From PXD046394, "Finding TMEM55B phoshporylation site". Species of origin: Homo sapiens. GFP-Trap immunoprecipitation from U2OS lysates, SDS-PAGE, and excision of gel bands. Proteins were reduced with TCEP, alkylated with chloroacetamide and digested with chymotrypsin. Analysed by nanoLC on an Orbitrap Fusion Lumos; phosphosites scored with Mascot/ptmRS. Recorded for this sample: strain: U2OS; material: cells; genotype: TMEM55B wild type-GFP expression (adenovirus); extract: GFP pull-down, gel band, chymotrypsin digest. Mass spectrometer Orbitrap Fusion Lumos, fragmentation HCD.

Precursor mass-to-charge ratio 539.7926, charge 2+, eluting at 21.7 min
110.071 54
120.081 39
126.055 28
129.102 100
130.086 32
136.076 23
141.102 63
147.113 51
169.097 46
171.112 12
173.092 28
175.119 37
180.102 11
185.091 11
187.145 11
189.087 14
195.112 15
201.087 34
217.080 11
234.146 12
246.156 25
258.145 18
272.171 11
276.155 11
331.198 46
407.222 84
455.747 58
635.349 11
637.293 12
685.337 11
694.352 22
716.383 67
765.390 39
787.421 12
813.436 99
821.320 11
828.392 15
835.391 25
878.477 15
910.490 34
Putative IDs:
* KYVELDPSK (high)
* PAPPPTIEEK (very low)
More than one peptide fits the precursor and some of the fragments.
Monoisotopic mass: 1077.5706 Da; Backbone bonds with an ion: 4 of 8; Residues whose order the peaks leave open: K1-Y2, V3-D6
Assignments (first sequence):
y(1): 147.113
y(2): 234.146
y(3): 331.198
y(7): 787.421
y(1)-H2O: 129.102
y(1)-NH3: 130.086
immonium Y: 136.076